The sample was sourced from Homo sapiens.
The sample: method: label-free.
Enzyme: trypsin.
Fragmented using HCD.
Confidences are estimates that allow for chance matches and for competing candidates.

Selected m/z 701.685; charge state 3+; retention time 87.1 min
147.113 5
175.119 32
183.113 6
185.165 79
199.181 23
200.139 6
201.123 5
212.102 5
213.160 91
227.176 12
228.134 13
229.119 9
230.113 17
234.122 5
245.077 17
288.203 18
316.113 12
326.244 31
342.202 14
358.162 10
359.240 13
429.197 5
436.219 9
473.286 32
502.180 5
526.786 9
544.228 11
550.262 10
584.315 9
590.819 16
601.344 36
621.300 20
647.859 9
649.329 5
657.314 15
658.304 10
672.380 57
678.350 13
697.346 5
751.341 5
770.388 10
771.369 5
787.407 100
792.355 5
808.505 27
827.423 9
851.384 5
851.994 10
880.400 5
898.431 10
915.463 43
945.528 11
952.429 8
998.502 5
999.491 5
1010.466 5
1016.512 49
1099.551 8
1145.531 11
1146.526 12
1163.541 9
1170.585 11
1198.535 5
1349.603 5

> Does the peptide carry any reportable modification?
Yes, modified as follows: oxidation on M10.

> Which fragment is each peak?
175.12,y1
288.20,y2
359.24,y3
473.29,y4
601.34,y5
672.38,y6
787.41,y7
915.46,y8
1016.51,y9
1163.54,y10
1349.60,y12
213.16,b2
326.24,b3
584.32,y5-17
770.39,y7-17
898.43,y8-17
998.50,y9-18
999.49,y9-17
1099.55,y10-64
1145.53,y10-18
1146.53,y10-17
1170.59,y11-64
880.40,y16-18(2+)
185.17,a2
199.18,internal IL-28
201.12,internal LD-28
212.10,internal TQ-18
227.18,internal IL
229.12,internal LD
230.11,internal TQ
245.08,internal DE
316.11,internal DEA
342.20,internal ILD
358.16,internal LDE
429.20,internal LDEA

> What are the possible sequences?
1) LVILDEADAM(+15.99)TQDAQNALR, probability 0.99

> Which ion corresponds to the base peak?
mz=787.407; ion=y7; description=the last 7 residues (DAQNALR), charge 1+